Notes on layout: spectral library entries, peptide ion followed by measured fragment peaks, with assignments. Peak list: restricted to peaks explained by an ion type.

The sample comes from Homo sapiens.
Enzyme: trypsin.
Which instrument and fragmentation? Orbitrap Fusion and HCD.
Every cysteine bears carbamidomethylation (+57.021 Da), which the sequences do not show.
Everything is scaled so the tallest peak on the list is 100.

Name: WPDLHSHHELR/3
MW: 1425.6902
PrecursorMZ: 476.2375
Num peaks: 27
159.091 33 imm W
175.119 6 y1
213.087 3 int(PD)
225.097 1 int(HS)
251.149 2 int(LH)
277.655 25 y4²⁺
288.202 14 y2
346.184 3 y5²⁺
366.175 1 int(DLH)
414.210 5 y10³⁺
414.544 5 y10³⁺ M+1
417.245 11 y3
449.224 3 y7-H2O²⁺
458.230 7 y7²⁺
463.227 1 int(PDLH)
470.560 85 precursor-NH3³⁺
470.895 100 precursor-NH3³⁺ M+1
514.771 10 y8²⁺
550.259 1 int(PDLHS)
554.304 10 y4
572.285 9 y9²⁺
611.807 4 y10-H2O²⁺
620.811 36 y10²⁺
691.362 6 y5
760.381 2 y6-H2O
778.394 12 y6
915.452 3 y7
P(correct): 0.99

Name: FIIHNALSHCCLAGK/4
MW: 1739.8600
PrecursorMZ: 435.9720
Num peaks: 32
120.081 100 imm F
129.102 13 y1-H2O
130.086 9 y1-NH3
133.043 5 imm C(cam)
147.113 9 y1
158.092 2 int(NA-CO)
186.087 2 int(NA)
186.123 2 y2-H2O
204.134 12 y2
223.155 5 int(IH-CO)
233.164 34 a2
251.150 19 int(IH)
252.108 2 int(HN)
261.159 5 b2
275.171 9 y3
354.661 4 y6²⁺
365.193 3 int(IHN)
423.191 6 y7²⁺
456.547 32 y12³⁺
466.707 6 y8²⁺
494.242 30 y13³⁺
494.576 31 y13³⁺ M+1
531.936 9 y14³⁺
548.285 5 y5
558.768 2 y10²⁺
559.269 2 y10²⁺ M+1
615.788 18 y11²⁺
684.318 13 y12²⁺
684.818 13 y12²⁺ M+1
708.317 11 y6
845.379 5 y7
932.404 8 y8
P(correct): 0.99